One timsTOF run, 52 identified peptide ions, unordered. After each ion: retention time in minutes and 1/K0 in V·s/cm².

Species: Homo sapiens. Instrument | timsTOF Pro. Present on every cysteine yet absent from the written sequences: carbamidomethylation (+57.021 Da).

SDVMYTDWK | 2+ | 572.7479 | 46.9 min | 0.882
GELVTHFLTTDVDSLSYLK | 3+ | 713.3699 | 84.9 min | 0.921
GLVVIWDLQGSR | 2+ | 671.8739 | 78.7 min | 0.964
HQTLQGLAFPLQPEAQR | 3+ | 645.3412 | 62.6 min | 0.850
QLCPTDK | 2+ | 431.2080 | 13.8 min | 0.782
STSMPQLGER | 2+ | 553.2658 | 33.8 min | 0.855
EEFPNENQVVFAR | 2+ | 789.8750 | 56.1 min | 1.016
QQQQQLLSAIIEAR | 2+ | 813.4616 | 68.5 min | 1.069
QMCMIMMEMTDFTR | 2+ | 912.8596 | 88.6 min | 1.085
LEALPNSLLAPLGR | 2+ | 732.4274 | 82.1 min | 1.015
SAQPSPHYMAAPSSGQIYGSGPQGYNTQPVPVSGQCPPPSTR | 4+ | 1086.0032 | 56.4 min | 1.142
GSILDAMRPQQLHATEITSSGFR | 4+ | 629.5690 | 68.5 min | 0.890
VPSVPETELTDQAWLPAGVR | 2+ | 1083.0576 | 81.7 min | 1.219
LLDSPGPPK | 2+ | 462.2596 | 32.4 min | 0.797
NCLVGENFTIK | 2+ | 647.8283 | 54.4 min | 0.945
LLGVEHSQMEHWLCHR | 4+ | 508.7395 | 51.2 min | 0.778
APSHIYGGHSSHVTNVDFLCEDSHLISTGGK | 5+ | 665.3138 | 51.7 min | 0.895
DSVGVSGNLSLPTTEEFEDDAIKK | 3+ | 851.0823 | 71.8 min | 0.970
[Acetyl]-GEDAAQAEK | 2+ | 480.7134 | 18.7 min | 0.824
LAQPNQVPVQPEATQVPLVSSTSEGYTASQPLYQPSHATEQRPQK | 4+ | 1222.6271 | 65.4 min | 1.268
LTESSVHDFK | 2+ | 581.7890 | 25.9 min | 0.933
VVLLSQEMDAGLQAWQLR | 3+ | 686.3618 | 92.5 min | 0.955
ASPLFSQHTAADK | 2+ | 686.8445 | 27.5 min | 0.970
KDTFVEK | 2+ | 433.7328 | 4.8 min | 0.786
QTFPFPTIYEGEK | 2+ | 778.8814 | 72.9 min | 0.997
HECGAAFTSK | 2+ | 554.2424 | 9.7 min | 0.855
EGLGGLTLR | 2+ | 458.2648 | 46.8 min | 0.817
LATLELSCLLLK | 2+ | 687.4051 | 89.6 min | 0.998
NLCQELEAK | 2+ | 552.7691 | 37.1 min | 0.908
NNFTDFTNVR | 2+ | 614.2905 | 50.2 min | 0.915
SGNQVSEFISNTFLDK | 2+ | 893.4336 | 81.2 min | 1.103
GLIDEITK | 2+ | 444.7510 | 53.6 min | 0.786
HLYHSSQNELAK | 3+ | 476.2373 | 15.4 min | 0.817
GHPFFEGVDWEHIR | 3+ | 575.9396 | 62.3 min | 0.877
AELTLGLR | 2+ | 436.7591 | 49.2 min | 0.799
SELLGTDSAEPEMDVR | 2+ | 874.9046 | 56.4 min | 1.097
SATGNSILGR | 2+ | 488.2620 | 27.7 min | 0.817
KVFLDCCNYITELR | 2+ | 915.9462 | 62.2 min | 1.118
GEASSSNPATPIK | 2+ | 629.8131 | 23.5 min | 0.900
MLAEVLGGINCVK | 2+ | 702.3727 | 67.3 min | 0.985
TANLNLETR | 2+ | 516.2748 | 31.2 min | 0.872
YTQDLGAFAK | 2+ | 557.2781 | 42.3 min | 0.897
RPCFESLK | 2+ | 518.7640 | 25.9 min | 0.845
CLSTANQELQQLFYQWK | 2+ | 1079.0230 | 91.6 min | 1.214
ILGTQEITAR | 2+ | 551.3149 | 39.9 min | 0.867
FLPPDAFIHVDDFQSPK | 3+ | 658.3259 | 77.5 min | 0.850
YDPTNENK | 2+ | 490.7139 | 13.2 min | 0.807
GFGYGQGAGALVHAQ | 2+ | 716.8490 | 50.3 min | 1.015
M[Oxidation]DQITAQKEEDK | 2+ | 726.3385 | 14.8 min | 0.961
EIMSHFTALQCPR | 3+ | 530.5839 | 49.2 min | 0.836
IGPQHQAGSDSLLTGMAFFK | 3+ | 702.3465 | 75.9 min | 0.862
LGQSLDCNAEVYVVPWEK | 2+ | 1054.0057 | 75.3 min | 1.194